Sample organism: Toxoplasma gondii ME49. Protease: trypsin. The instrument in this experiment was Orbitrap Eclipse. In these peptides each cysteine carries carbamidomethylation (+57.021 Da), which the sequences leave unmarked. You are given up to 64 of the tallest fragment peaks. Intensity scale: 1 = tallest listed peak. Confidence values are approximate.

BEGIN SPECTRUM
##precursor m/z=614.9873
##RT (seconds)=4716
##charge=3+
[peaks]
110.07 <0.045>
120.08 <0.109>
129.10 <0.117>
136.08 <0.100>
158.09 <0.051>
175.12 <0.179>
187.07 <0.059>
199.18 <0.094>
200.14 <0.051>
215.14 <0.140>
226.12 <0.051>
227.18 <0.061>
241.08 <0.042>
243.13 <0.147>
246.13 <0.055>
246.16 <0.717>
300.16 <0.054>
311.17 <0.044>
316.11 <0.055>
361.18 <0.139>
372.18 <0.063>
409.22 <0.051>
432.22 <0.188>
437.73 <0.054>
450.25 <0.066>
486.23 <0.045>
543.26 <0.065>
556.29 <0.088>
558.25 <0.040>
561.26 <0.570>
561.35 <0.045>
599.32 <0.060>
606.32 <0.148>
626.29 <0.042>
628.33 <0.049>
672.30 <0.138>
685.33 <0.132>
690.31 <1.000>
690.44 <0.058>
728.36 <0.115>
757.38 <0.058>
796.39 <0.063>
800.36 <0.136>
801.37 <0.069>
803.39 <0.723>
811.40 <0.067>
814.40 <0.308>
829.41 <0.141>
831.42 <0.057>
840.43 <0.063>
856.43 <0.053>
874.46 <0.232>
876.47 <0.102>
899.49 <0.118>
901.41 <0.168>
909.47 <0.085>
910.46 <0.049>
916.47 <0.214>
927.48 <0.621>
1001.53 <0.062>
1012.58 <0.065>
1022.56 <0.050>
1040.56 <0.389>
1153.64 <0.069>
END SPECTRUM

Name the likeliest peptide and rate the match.
* AKGEELEGLLLEEADAR	high, 99%

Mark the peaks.
175.12 y1 +R | 246.16 y2 +A | 361.18 y3 +D | 432.22 y4 +A | 561.26 y5 +E | 690.31 y6 +E | 803.39 y7 +L | 916.47 y8 +L | 200.14 b2 +AK | 628.33 b6 | 757.38 b7 +E | 814.40 b8 +G | 927.48 b9 +L | 1040.56 b10 +L | 1153.64 b11 +L | 158.09 y1-17 | 543.26 y5-18 | 672.30 y6-18 | 599.32 y11-18^2 | 120.08 b3-18^2 | 796.39 b8-18 | 909.47 b9-18 | 910.46 b9-17 | 1022.56 b10-18 | 899.49 a9 | 187.07 int(GE) | 199.18 int(LL-28) | 215.14 int(EL-28) | 227.18 int(LL) | 243.13 int(EL) | 300.16 int(LEG) | 316.11 int(GEE)

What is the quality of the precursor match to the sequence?
+1.6 ppm, based on a calculated m/z of 614.9863.

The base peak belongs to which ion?
Peak m/z 690.31 -> y6: the last 6 residues (EEADAR), charge 1+.

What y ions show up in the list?
y1, y2, y3, y4, y5, y6, y7 and y8.